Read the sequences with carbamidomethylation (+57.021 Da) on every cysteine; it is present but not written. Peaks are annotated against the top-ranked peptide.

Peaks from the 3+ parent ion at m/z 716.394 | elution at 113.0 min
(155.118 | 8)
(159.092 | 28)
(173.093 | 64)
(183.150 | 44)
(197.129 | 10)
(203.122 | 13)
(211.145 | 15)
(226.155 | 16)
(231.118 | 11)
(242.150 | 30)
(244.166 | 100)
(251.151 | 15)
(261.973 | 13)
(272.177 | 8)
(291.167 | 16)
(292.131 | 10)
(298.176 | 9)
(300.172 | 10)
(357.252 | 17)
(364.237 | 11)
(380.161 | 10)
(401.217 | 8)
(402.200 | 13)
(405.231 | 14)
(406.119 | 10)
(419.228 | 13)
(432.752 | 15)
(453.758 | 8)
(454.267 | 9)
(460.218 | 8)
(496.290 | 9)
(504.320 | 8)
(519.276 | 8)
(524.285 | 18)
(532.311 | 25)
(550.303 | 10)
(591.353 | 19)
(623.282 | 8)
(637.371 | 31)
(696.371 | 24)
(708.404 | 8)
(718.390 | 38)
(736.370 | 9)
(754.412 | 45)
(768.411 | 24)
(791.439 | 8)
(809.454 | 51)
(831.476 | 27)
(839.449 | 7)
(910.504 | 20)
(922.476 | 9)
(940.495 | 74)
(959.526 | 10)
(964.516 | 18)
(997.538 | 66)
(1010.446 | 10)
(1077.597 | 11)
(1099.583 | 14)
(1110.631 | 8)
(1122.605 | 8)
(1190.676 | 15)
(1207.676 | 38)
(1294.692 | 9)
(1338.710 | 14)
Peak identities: 244.166 [y2 +PK]; 357.252 [y3 +L]; 504.320 [y4 +F]; 591.353 [y5 +S]; 754.412 [y6 +Y]; 910.504 [y8 +GV]; 997.538 [y9 +S]; 1110.631 [y10 +I]; 1207.676 [y11 +P]; 1338.710 [y12 +M]; 173.093 [b2 +TA]; 696.371 [b7]; 809.454 [b8 +L]; 405.231 [b8++]; 940.495 [b9 +M]; 519.276 [b10++ +P]; 1294.692 [b13 +ISG]; 226.155 [y2-H2O]; 791.439 [b8-H2O]; 922.476 [b9-H2O]; 183.150 [int PI-CO]; 211.145 [int PI]; 251.151 [int LH]; 298.176 [int PIS]; 364.237 [int LHL]; 454.267 [int PISGV]
Match: TASSVLHLMPISGVYSFLPK
Probability: 0.99
Chemical formula: C100H159N23O27S
Calculated monoisotopic mass: 2146.1496 Da
Backbone bonds with an ion: 13 of 19

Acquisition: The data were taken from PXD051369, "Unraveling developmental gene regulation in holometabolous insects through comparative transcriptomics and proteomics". The biological source of the sample is Bombyx mori. Sample conditions: material: whole animal; time: pupa, day 3 post-pupation; stage: pupa. The proteins had been digested by trypsin. The instrument in this experiment was Orbitrap Exploris 480; ions were fragmented by HCD.